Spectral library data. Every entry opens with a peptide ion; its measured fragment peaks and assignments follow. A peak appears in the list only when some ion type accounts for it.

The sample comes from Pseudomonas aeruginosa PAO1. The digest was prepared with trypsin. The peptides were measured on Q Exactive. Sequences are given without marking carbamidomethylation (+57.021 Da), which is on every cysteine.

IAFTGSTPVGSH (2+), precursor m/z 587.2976
156.08 26 y(1)+
157.13 44 a(2)+
185.13 47 b(2)+
300.13 24 y(3)+
332.19 10 b(3)+
496.25 100 y(5)+
684.33 10 y(7)+
741.35 59 y(8)+
842.40 48 y(9)+
P(correct): 0.99